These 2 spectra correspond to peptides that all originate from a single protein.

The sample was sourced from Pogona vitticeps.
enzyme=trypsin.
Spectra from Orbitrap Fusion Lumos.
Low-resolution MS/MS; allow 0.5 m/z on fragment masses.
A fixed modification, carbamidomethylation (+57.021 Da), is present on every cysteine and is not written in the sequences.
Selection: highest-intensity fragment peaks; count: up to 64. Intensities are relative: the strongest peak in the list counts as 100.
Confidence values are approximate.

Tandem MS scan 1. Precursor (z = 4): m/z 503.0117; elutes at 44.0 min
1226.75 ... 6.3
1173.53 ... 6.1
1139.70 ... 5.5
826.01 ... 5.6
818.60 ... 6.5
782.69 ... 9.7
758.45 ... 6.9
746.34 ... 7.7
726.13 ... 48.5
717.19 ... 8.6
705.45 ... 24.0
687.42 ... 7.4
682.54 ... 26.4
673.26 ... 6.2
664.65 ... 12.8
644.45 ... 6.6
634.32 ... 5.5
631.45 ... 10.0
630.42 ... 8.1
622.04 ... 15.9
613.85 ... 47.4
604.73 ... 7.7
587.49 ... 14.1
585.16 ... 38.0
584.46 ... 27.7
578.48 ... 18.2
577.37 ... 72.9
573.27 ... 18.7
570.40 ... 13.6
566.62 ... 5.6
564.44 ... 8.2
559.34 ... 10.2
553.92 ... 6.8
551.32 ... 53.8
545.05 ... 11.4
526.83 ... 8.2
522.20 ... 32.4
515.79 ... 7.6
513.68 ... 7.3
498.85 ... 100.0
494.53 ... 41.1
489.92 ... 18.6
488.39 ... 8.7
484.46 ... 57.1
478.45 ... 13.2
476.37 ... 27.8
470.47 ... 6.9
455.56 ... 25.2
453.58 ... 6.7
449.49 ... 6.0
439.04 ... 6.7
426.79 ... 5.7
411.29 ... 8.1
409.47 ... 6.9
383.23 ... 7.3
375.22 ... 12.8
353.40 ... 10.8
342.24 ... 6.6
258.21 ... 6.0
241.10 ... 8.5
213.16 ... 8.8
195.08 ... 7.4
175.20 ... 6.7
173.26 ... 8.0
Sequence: QETSISHSSSFLKTTSIR [0.99]
Peak assignments: y(1) 175.20 | y(3) 375.22 | y(4) 476.37 | y(5) 577.37 | y(6) 705.45 | y(6)++ 353.40 | y(7) 818.60 | y(9)++ 526.83 | y(10) 1139.70 | y(10)++ 570.40 | y(11) 1226.75 | y(11)++ 613.85 | y(12)++ 682.54 | y(12)+++ 455.56 | y(13)++ 726.13 | y(13)+++ 484.46 | y(14)++ 782.69 | y(14)+++ 522.20 | y(15)++ 826.01 | y(15)+++ 551.32 | b(2) 258.21 | b(5) 559.34 | y(6)-H2O 687.42 | b(2)-NH3 241.10 | b(3)-NH3 342.24 | b(9)-H2O++ 470.47 | b(11)-H2O 1173.53 | b(11)-H2O++ 587.49 | b(14)-H2O++ 758.45 | b(13)+++ or y(13)-H2O+++ 478.45 | b(13)++ or y(13)-H2O++ 717.19 | precursor-H2O++++ 498.85 | y(5) 13C 578.48

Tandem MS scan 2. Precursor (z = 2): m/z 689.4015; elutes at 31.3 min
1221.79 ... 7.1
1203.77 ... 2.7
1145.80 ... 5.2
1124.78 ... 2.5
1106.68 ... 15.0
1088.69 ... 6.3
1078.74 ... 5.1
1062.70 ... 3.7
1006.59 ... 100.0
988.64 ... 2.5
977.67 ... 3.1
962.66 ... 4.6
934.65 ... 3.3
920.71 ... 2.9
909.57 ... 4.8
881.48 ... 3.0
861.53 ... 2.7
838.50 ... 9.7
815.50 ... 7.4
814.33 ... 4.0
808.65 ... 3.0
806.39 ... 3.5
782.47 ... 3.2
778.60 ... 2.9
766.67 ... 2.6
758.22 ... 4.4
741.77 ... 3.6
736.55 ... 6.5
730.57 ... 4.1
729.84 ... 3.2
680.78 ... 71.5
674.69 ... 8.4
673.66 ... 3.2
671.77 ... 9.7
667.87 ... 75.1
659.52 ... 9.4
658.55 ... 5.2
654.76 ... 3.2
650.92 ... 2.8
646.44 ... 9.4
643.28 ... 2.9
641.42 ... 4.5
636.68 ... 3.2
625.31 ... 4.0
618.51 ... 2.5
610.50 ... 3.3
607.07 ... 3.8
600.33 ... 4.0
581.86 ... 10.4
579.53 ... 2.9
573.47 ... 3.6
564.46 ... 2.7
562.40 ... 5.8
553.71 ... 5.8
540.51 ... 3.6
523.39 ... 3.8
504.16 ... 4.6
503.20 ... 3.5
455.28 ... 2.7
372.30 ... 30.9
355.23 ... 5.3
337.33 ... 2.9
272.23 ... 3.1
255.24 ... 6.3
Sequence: SKRPAPVPTATPR [0.99]
Peak assignments: y(2) 272.23 | y(8) 838.50 | y(9) 909.57 | y(9)++ 455.28 | y(10) 1006.59 | y(11)++ 581.86 | b(3) 372.30 | b(5) 540.51 | b(7) 736.55 | b(9) 934.65 | b(11) 1106.68 | b(12) 1203.77 | y(2)-NH3 255.24 | b(5)-NH3 523.39 | b(8)-H2O 815.50 | b(11)-H2O 1088.69 | a(10) 977.67 | precursor-H2O++ 680.78

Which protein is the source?
LIM domain-binding protein 3 isoform X1 (LDB3, A0A6J0ULN4).

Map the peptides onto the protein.
SKRPAPVPTATPR (83-95), QETSISHSSSFLKTTSIR (148-165).

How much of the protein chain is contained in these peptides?
The covered part amounts to 31 of 795 residues (4%).